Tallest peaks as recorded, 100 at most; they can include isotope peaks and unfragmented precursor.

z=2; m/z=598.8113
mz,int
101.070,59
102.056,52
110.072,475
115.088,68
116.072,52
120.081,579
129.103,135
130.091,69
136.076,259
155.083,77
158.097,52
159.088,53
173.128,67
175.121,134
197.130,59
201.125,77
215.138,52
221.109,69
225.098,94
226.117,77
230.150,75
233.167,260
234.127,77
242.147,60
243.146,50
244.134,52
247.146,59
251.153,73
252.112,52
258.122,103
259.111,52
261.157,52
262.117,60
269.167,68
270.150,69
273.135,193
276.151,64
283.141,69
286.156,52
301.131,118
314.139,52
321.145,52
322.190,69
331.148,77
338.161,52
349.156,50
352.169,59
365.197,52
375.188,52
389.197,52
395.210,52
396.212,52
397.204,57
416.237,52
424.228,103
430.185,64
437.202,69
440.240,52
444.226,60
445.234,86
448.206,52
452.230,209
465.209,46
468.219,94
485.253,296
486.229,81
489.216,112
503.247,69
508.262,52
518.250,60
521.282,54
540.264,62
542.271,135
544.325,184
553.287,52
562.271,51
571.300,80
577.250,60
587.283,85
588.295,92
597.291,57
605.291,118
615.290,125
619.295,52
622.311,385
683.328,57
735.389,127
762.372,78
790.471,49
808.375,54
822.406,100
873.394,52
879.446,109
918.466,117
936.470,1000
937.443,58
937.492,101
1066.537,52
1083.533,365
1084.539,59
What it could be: {"IFGGSIHYFR": "secure, 99%"}
Mods: none; Chemical formula: C58H81N15O13; Error: -4.8 ppm; Explained intensity: 50%; Cleavages seen: 8 of 9; Residues the ladder does not order: G4-S5
Peaks accounted for:
H immonium	110.072
F immonium	120.081
Y immonium	136.076
internal SI-CO	173.128
y1	175.121
internal SI	201.125
a2	233.167
b2-H2O	243.146
b2	261.157
internal FGG	262.117
internal HY-CO	273.135
internal HY	301.131
y2	322.190
b5-H2O	444.226
y3-NH3	468.219
y3	485.253
y9(2+)	542.271
y4-NH3	605.291
y4	622.311
y5	735.389
y7	879.446
y8-H2O	918.466
y8	936.470
y9	1083.533
y9 13C	1084.539

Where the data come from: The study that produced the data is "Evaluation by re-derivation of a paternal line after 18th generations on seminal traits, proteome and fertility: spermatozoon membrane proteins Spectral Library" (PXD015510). The material is from Oryctolagus cuniculus cuniculus. The study asks whether 18 generations of selection for daily growth in a paternal rabbit line changed seminal traits, seminal plasma and sperm proteome, and fertility, comparing two groups re-derived from vitrified embryos. This dataset is the spectral library for spermatozoon membrane proteins, built from a pool of all membrane samples. Conditions of this sample: strain: paternal line R; material: spermatozoa. The enzyme used for digestion was trypsin. Instrument: TripleTOF 5600.